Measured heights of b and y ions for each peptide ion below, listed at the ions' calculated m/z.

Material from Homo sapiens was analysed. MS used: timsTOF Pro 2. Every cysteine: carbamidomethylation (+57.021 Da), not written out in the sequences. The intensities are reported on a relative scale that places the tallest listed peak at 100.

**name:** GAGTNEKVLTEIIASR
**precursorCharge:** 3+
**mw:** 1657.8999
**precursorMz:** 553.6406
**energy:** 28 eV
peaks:
262.151 ... 18 <y2>
333.188 ... 32 <y3>
395.227 ... 30 <y7++>
401.178 ... 20 <b5>
435.738 ... 26 <b9++>
446.272 ... 100 <y4>
530.221 ... 4 <b6>
550.783 ... 31 <b11++>
559.356 ... 39 <y5>
565.351 ... 37 <y10++>
607.325 ... 13 <b12++>
629.872 ... 21 <y11++>
658.315 ... 18 <b7>
686.893 ... 24 <y12++>
688.399 ... 22 <y6>
737.417 ... 20 <y13++>
757.384 ... 38 <b8>
765.928 ... 24 <y14++>
789.446 ... 30 <y7>
870.468 ... 43 <b9>
902.531 ... 21 <y8>
971.516 ... 17 <b10>
1001.599 ... 14 <y9>
1100.558 ... 17 <b11>
1213.642 ... 8 <b12>

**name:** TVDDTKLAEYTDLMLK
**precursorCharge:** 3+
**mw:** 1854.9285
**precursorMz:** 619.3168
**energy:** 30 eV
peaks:
260.197 ... 4 <y2>
316.150 ... 31 <b3>
431.177 ... 16 <b4>
487.245 ... 16 <b9++>
504.321 ... 10 <y4>
506.755 ... 25 <y8++>
619.301 ... 26 <b11++>
619.348 ... 17 <y5>
660.320 ... 9 <b6>
662.863 ... 13 <y11++>
676.814 ... 33 <b12++>
713.387 ... 14 <y12++>
720.396 ... 19 <y6>
773.404 ... 14 <b7>
828.413 ... 100 <y14++>
844.441 ... 9 <b8>
855.419 ... 13 <b15++>
877.948 ... 12 <y15++>
883.459 ... 10 <y7>
973.484 ... 3 <b9>
1012.502 ... 4 <y8>
1083.539 ... 15 <y9>
1136.547 ... 7 <b10>
1196.623 ... 8 <y10>
1324.718 ... 9 <y11>

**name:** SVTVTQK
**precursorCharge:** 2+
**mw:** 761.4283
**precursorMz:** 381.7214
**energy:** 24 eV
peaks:
288.155 ... 8 <b3>
376.219 ... 37 <y3>
475.287 ... 10 <y4>
576.335 ... 100 <y5>
675.404 ... 8 <y6>

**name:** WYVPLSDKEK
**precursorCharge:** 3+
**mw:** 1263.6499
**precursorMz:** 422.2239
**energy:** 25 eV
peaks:
276.155 ... 23 <y2>
350.150 ... 23 <b2>
404.250 ... 24 <y3>
408.727 ... 76 <y7++>
449.218 ... 21 <b3>
458.261 ... 38 <y8++>
519.277 ... 35 <y4>
539.793 ... 21 <y9++>
546.271 ... 20 <b4>
559.779 ... 21 <b9++>
606.309 ... 100 <y5>
719.393 ... 29 <y6>
816.446 ... 76 <y7>
915.515 ... 14 <y8>

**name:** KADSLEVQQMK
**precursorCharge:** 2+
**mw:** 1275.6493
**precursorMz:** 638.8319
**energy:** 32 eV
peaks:
278.153 ... 79 <y2>
315.166 ... 100 <b3>
515.282 ... 41 <b5>
534.270 ... 79 <y4>
633.339 ... 39 <y5>
644.325 ... 96 <b6>
743.393 ... 28 <b7>
762.381 ... 13 <y6>
871.452 ... 37 <b8>
875.466 ... 66 <y7>
962.498 ... 45 <y8>
999.511 ... 68 <b9>
1077.525 ... 53 <y9>
1148.562 ... 50 <y10>

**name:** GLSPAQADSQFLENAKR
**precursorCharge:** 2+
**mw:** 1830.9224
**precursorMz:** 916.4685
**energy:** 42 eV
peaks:
303.214 ... 29 <y2>
426.235 ... 44 <b5>
488.294 ... 36 <y4>
554.293 ... 42 <b6>
617.337 ... 7 <y5>
625.330 ... 20 <b7>
730.421 ... 33 <y6>
740.357 ... 100 <b8>
1092.580 ... 44 <y9>
1102.516 ... 7 <b11>
1207.607 ... 35 <y10>
1278.644 ... 27 <y11>
1477.739 ... 28 <y13>
1574.792 ... 7 <y14>

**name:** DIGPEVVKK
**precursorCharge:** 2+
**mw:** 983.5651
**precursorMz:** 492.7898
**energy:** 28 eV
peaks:
229.118 ... 7 <b2>
275.208 ... 3 <y2>
286.140 ... 5 <b3>
374.276 ... 16 <y3>
383.193 ... 5 <b4>
473.345 ... 5 <y4>
602.387 ... 3 <y5>
611.304 ... 8 <b6>
699.440 ... 11 <y6>
710.372 ... 8 <b7>
756.461 ... 100 <y7>
838.467 ... 2 <b8>

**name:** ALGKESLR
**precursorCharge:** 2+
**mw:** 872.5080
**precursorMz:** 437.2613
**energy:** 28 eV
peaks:
288.203 ... 5 <y2>
370.245 ... 4 <b4>
375.235 ... 12 <y3>
499.287 ... 2 <b5>
504.278 ... 19 <y4>
632.373 ... 19 <y5>
689.394 ... 100 <y6>
699.404 ... 1 <b7>
802.478 ... 8 <y7>

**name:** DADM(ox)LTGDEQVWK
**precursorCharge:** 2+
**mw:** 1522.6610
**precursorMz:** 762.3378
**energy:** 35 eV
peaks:
302.098 ... 42 <b3>
333.192 ... 54 <y2>
432.261 ... 58 <y3>
449.134 ... 47 <b4>
560.319 ... 58 <y4>
562.218 ... 23 <b5>
663.265 ... 41 <b6>
689.362 ... 53 <y5>
720.287 ... 44 <b7>
804.389 ... 9 <y6>
835.314 ... 45 <b8>
861.410 ... 100 <y7>
962.458 ... 64 <y8>
964.356 ... 46 <b9>
1075.542 ... 25 <y9>
1191.483 ... 73 <b11>

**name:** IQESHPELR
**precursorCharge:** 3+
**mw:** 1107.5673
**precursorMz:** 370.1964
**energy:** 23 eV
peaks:
288.203 ... 40 <y2>
326.182 ... 20 <y5++>
369.698 ... 17 <y6++>
371.193 ... 31 <b3>
417.246 ... 39 <y3>
434.220 ... 40 <y7++>
498.249 ... 23 <y8++>
514.298 ... 100 <y4>
651.357 ... 13 <y5>
738.389 ... 70 <y6>
867.432 ... 15 <y7>

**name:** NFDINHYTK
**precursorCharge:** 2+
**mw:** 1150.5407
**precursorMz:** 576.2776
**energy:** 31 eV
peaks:
248.160 ... 19 <y2>
262.119 ... 41 <b2>
377.146 ... 37 <b3>
411.224 ... 24 <y3>
490.230 ... 26 <b4>
548.283 ... 28 <y4>
604.273 ... 15 <b5>
662.326 ... 54 <y5>
741.331 ... 28 <b6>
775.410 ... 32 <y6>
890.437 ... 100 <y7>
904.395 ... 23 <b7>
1005.442 ... 11 <b8>
1037.505 ... 20 <y8>

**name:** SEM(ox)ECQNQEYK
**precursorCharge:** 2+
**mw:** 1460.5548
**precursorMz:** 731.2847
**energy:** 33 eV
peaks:
310.176 ... 47 <y2>
439.219 ... 38 <y3>
567.277 ... 100 <y4>
653.191 ... 56 <b5>
681.320 ... 84 <y5>
781.249 ... 72 <b6>
809.379 ... 84 <y6>
895.292 ... 37 <b7>
1023.351 ... 45 <b8>
1152.393 ... 48 <b9>

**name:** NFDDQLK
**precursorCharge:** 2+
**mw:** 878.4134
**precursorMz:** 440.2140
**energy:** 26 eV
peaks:
260.197 ... 40 <y2>
262.119 ... 72 <b2>
388.255 ... 27 <y3>
503.282 ... 41 <y4>
618.309 ... 100 <y5>
620.231 ... 20 <b5>
733.315 ... 34 <b6>
765.378 ... 30 <y6>

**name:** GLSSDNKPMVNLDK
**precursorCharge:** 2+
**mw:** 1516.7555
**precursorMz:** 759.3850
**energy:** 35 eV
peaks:
258.145 ... 58 <b3>
262.140 ... 46 <y2>
375.224 ... 77 <y3>
460.204 ... 9 <b5>
489.267 ... 67 <y4>
574.247 ... 31 <b6>
588.335 ... 23 <y5>
702.342 ... 71 <b7>
719.376 ... 89 <y6>
799.394 ... 48 <b8>
816.428 ... 100 <y7>
930.435 ... 35 <b9>
944.523 ... 72 <y8>
1029.503 ... 42 <b10>
1058.566 ... 33 <y9>
1143.546 ... 53 <b11>
1256.630 ... 35 <b12>
1260.625 ... 54 <y11>
1347.657 ... 26 <y12>
1371.657 ... 44 <b13>